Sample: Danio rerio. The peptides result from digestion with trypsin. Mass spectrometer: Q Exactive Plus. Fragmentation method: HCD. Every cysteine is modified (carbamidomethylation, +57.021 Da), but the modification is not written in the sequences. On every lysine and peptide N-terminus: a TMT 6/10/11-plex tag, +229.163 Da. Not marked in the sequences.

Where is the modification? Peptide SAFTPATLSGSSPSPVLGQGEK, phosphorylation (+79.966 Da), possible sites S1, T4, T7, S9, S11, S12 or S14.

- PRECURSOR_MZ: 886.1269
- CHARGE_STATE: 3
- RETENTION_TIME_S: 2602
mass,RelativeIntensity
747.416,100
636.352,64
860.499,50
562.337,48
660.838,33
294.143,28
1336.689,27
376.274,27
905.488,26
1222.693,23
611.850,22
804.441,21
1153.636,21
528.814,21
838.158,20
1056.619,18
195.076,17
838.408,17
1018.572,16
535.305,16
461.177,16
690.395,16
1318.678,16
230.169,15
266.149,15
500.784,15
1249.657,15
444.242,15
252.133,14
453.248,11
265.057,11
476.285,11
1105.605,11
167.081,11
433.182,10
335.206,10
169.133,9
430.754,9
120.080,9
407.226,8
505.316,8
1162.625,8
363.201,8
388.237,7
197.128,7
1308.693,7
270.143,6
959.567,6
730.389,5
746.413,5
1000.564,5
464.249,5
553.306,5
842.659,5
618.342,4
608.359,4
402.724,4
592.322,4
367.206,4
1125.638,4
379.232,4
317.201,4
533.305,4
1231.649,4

The fragment evidence, y10++ at 660.838 and b12 at 1336.689, agrees with S14 but not with S12. It is S14, and not S11, that fits y10++ at 660.838, b11 at 1249.657 and b12 at 1336.689. ion(s): y10++ at 660.838, b11 at 1249.657 and b12 at 1336.689 | fits: S14 | does not fit: S9. With the modification at S14, the peptide reads SAFTPATLSGSSPS[Phospho]PVLGQGEK.

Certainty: 0.99
Peak identities: 120.080: F immonium, 169.133: int(PV-CO), 197.128: int(PV), 230.169: cleaved tag, 252.133: int(TPA-H2O), 265.057: int(PS[Phospho]), 270.143: int(TPA), 317.201: b1, 376.274: y1, 388.237: b2, 430.754: y6++, 461.177: int(PS[Phospho]PV), 505.316: y2, 528.814: y8++, 535.305: b3, 562.337: y3, 608.359: a4, 611.850: y10-H3PO4++, 618.342: b4-H2O, 636.352: b4, 660.838: y10++, 690.395: y4, 730.389: y5-NH3, 747.416: y5, 804.441: b6, 860.499: y6, 905.488: b7, 959.567: y7, 1000.564: b8-H2O, 1018.572: b8, 1056.619: y8, 1105.605: b9, 1125.638: y9-H3PO4, 1162.625: b10, 1222.693: y10-H3PO4, 1231.649: b11-H2O, 1249.657: b11, 1308.693: a12, 1318.678: b12-H2O, 1336.689: b12